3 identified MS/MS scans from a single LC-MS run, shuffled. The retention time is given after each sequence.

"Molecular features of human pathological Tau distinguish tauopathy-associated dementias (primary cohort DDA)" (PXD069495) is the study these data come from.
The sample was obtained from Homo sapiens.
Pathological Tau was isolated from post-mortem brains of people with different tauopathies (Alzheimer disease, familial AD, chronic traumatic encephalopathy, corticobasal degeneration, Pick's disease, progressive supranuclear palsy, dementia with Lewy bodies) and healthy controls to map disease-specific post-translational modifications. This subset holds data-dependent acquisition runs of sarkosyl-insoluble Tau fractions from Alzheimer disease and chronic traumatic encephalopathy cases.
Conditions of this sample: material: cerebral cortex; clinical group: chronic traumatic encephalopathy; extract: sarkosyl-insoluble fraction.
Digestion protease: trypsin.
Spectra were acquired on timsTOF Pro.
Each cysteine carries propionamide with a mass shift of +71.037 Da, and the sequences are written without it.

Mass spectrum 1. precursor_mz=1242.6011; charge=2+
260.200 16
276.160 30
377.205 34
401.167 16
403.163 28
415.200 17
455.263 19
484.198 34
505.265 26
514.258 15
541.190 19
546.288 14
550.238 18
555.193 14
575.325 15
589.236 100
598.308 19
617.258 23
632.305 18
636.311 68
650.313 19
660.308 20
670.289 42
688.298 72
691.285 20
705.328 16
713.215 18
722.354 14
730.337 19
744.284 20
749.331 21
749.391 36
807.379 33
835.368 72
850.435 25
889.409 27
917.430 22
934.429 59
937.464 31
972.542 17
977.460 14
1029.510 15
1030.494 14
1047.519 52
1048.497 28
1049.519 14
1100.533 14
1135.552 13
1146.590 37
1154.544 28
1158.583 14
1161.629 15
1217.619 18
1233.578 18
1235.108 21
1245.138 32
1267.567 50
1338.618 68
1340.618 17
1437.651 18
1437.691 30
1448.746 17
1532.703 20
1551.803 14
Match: CLDADVFVLVANSESTLMQTEK [99%]
Marked peaks: 276.16: y2 | 377.21: y3 | 401.17: int DADV | 403.16: b3 | 505.27: y4 | 589.24: b5 | 636.31: y5 | 670.29: b6-H2O | 688.30: b6 | 749.39: y6 | 835.37: b7 | 850.44: y7 | 934.43: b8 | 937.46: y8 | 1029.51: b9-H2O | 1047.52: b9 | 1048.50: y9-H2O | 1135.55: y10-H2O | 1146.59: b10 | 1217.62: b11 | 1233.58: prec-H2O++ | 1267.57: y11 | 1338.62: y12 | 1437.69: y13
Elution time: 99.9 minutes

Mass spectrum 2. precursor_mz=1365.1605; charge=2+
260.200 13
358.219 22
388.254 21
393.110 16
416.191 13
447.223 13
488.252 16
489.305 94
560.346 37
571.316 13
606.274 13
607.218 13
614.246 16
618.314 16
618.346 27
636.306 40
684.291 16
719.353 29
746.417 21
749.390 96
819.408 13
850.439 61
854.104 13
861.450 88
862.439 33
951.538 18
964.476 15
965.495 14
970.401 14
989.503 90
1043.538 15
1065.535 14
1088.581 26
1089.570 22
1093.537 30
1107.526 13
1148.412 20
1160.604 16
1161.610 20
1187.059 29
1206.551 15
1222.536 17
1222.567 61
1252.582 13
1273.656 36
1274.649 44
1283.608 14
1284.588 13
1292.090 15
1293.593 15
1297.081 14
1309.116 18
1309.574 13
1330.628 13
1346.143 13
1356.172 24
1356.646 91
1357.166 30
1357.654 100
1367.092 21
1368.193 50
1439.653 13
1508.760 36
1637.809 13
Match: ILMYDITNEESFNAVQDWATQIK [99%]
Marked peaks: 260.20: y2 | 358.22: b3 | 388.25: y3 | 489.31: y4 | 560.35: y5 | 636.31: b5 | 746.42: y6 | 749.39: b6 | 850.44: b7 | 861.45: y7 | 964.48: b8 | 989.50: y8 | 1065.54: a9 | 1088.58: y9 | 1093.54: b9 | 1222.57: b10 | 1273.66: y11 | 1274.65: y11 iso1 | 1309.57: b11 | 1356.17: prec-H2O++ | 1356.65: prec-NH3++ | 1439.65: b12-NH3
Elution time: 97.5 minutes

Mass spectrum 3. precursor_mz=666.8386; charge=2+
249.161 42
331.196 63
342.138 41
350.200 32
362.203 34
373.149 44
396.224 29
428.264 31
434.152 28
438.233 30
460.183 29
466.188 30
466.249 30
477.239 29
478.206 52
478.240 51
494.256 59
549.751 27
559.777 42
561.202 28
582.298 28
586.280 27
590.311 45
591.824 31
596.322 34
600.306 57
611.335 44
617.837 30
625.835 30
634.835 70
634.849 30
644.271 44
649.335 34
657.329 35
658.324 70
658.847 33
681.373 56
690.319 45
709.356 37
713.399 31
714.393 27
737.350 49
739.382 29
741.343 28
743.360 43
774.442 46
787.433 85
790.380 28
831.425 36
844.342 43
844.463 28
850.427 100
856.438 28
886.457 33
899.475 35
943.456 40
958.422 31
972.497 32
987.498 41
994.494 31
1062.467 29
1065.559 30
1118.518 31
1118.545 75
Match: TIMHLM(+15.99)IN(+0.98)NTK [90%]
Marked peaks: 362.20: y3 | 477.24: y4 | 494.26: y8++ | 559.78: y9++ | 590.31: y5 | 596.32: b5 | 634.84: prec-CH4SO++ | 658.32: prec-NH3++ | 737.35: y6 | 743.36: b6 | 850.43: y7 | 856.44: b7 | 987.50: y8 | 1118.55: y9
Elution time: 40.0 minutes